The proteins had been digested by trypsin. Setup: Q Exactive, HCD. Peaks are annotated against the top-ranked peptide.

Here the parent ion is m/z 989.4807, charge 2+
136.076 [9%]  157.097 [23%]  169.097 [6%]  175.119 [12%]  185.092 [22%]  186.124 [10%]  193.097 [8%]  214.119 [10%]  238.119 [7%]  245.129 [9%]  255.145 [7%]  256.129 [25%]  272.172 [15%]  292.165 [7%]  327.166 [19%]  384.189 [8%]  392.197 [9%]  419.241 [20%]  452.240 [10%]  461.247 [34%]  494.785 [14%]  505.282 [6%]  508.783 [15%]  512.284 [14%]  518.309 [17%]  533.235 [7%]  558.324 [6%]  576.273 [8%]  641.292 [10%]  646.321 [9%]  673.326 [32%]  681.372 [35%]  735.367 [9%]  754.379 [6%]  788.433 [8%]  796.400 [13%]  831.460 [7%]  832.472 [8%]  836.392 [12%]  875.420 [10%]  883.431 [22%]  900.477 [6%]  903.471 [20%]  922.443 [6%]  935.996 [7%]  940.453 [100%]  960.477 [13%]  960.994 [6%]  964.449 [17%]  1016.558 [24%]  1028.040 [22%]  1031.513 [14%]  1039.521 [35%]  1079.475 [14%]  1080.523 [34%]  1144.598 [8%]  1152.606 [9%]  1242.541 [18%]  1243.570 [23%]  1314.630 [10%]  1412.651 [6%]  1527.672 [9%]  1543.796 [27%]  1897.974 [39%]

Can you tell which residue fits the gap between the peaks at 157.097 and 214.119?
The peaks are 57.022 apart, matching glycine (G) with residue mass 57.021.

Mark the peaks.
1080.523 y9
157.097 b1
272.172 y2
175.119 y1
186.124 a2
214.119 b2
1314.630 y11
646.321 b6-H2O
735.367 b7
136.076 Y immonium
255.145 y2-NH3
533.235 b5-H2O

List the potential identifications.
(+57.02)-VGYSSLAYPFAYGC(+57.02)IPR
Probability correct: 85%
Next best: another sequence or form (15%)

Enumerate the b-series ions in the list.
b1, b2 and b7.

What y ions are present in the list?
y1, y2, y9 and y11.

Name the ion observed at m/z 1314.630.
The ion y11 accounts for m/z 1314.630: the last 11 residues (AYPFAYGCIPR), charge 1+.

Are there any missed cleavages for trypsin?
No.